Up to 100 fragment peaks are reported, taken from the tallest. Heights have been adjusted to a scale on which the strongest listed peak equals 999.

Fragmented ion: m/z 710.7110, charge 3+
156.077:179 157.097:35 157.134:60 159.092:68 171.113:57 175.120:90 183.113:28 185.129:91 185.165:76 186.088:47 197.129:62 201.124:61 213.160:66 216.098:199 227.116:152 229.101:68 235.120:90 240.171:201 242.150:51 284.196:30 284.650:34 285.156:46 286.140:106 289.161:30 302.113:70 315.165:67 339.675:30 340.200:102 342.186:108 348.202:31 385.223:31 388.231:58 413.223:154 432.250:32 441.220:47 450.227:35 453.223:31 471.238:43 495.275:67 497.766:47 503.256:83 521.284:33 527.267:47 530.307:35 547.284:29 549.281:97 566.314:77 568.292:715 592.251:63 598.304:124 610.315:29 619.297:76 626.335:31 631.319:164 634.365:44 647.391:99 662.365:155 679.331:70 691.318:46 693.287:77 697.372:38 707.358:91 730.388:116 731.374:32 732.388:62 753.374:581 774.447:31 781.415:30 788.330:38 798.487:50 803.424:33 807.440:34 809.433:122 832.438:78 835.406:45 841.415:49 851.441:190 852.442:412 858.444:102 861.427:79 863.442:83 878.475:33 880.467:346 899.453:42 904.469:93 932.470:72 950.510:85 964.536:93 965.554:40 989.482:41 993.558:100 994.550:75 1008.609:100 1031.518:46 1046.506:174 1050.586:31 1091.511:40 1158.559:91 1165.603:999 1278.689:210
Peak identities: {"156.077": "y1", "227.116": "y2", "340.200": "y3", "471.238": "y4", "568.292": "y5", "284.650": "y5^2+", "753.374": "y7", "852.442": "y8", "216.098": "b2", "315.165": "b3", "549.281": "b5", "662.365": "b6", "809.433": "b7", "880.467": "b8", "993.558": "b9", "1050.586": "b10", "1165.603": "b11", "1278.689": "b12", "679.331": "y6-NH3", "835.406": "y8-NH3", "851.441": "y16-NH3^2+", "863.442": "b8-NH3", "521.284": "a5", "634.365": "a6", "965.554": "a9", "157.097": "int VG", "157.134": "int AI-CO", "171.113": "int IG", "185.129": "int AI", "185.165": "int IV-CO", "186.088": "int GQ", "197.129": "int VP", "213.160": "int IV", "229.101": "int PM", "235.120": "int PH", "242.150": "int AIG", "285.156": "int VGQ", "286.140": "int IGD", "342.186": "int PML", "348.202": "int PHI", "413.223": "int PMLA", "495.275": "int PHIF", "566.314": "int PHIFA"}
Best match: TNVPHIFAIGDIVGQPMLAH (confident, 99%)
Modified residues: none
Molecular formula: C97H152N26O26S
Precursor error: +0.9 ppm
Bonds covered: 16 of 19
Cleavage: one end was not made by the enzyme

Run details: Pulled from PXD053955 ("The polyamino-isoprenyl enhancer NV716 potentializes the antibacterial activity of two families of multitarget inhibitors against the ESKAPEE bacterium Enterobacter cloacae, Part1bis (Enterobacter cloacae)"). The sample was taken from Enterobacter cloacae. Sample details: strain: ATCC 23355; material: cell lysate; extract: streptavidin enrichment of click-labelled proteins. Peptides were produced with trypsin as the protease. What were the spectra measured on? Q Exactive Plus. Multiply charged fragments may be listed at their singly charged m/z, since the data were charge-deconvoluted.